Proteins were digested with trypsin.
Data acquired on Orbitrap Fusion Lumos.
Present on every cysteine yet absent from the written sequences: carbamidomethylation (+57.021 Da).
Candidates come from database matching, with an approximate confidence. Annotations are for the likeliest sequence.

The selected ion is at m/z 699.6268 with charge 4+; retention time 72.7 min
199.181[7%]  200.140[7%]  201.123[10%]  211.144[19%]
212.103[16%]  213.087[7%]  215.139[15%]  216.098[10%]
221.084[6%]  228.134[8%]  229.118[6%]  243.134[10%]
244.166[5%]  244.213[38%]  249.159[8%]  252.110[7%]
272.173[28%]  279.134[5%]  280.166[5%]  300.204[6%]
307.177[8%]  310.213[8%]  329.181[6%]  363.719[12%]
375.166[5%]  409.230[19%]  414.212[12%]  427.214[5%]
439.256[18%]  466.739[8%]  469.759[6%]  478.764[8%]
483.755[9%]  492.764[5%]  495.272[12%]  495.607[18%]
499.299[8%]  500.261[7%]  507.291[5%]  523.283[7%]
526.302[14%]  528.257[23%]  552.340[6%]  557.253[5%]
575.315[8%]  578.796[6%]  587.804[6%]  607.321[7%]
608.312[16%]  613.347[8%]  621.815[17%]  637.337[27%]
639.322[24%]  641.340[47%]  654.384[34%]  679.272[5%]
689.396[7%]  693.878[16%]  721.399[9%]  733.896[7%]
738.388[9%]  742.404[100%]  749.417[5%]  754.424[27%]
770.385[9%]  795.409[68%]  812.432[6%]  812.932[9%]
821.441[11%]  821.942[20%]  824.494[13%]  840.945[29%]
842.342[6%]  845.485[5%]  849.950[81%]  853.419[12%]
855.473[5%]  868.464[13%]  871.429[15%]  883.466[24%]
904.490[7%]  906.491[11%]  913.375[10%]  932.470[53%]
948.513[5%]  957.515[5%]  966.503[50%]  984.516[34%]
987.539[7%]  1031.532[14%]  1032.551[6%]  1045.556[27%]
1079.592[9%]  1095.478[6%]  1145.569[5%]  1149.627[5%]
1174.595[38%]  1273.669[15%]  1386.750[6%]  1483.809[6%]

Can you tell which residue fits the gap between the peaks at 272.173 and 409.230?
The two peaks differ by 137.057; this matches histidine (H), residue mass 137.059.

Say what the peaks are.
[(200.140, "internal NI-28"), (201.123, "internal VT"), (211.144, "internal PL"), (215.139, "internal TI"), (216.098, "internal GGT"), (228.134, "internal NI"), (229.118, "internal VE"), (243.134, "internal LE"), (249.159, "a2"), (252.110, "internal HN"), (272.173, "y2"), (310.213, "internal PLV"), (329.181, "internal TIGG"), (409.230, "y3"), (414.212, "b3"), (439.256, "internal PLVE"), (466.739, "y8^2"), (483.755, "b8-18^2"), (492.764, "b8^2"), (495.272, "y13^3"), (495.607, "y13^3 isotope"), (500.261, "a4"), (523.283, "y9^2"), (528.257, "b4"), (552.340, "internal PLVEL"), (578.796, "y10-18^2"), (587.804, "y10^2"), (613.347, "a5"), (637.337, "y11^2"), (639.322, "y5"), (641.340, "b5"), (689.396, "internal PLVELH"), (693.878, "y12^2"), (733.896, "y13-17^2"), (738.388, "y6"), (742.404, "y13^2"), (754.424, "b6"), (795.409, "y7"), (812.432, "y15-18^2"), (812.932, "y15-17^2"), (821.441, "y15^2"), (821.942, "y15^2 isotope"), (840.945, "y16-18^2"), (849.950, "y16^2"), (855.473, "a7"), (883.466, "b7"), (906.491, "y17^2"), (932.470, "y8"), (966.503, "b8-18"), (984.516, "b8"), (1045.556, "y9"), (1079.592, "b9-18"), (1174.595, "y10"), (1273.669, "y11"), (1386.750, "y12"), (1483.809, "y13")]

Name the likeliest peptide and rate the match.
IYHNILETIGGTPLVELHGVTEHPR
Match confidence: 0.99
Runners-up: nothing close

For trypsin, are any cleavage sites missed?
Zero missed sites.

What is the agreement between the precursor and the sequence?
The calculated m/z equals 699.6264; accordingly, the error equals +0.5 ppm.